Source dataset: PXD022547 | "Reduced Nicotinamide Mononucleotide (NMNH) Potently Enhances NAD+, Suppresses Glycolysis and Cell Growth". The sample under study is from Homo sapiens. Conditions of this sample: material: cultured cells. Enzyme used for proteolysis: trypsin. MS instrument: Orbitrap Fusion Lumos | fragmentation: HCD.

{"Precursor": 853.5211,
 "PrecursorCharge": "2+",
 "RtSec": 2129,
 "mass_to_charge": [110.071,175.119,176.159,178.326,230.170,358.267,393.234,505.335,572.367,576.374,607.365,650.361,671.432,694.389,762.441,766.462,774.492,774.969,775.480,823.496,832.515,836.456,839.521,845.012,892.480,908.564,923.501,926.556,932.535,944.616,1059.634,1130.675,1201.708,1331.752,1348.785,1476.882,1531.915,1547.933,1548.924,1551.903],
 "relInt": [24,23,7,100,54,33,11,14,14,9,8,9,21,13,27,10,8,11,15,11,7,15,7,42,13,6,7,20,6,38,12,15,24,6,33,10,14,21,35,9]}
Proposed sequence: K[+229.1629]FAADAVK[+229.1629]LER 90%
Molecular formula: C72[13C]8H134N18[15N]2O20 | Calculated mass: 1705.0292 Da | Precursor error: -0.9 ppm | Bond coverage: 7 of 10 | Species: Homo sapiens | Residues the ladder does not order: A6-V7, K8-E10
Annotated peaks:
ion	m/z
y1	175.119
cleaved tag	230.170
b2	505.335
b3	576.374
b5	762.441
b10^2+	766.462
y4	774.492
prec-17^2+	845.012
b7	932.535
y6	944.616
y7	1059.634
y8	1130.675
y9	1201.708
y10-17	1331.752
y10	1348.785
b10	1531.915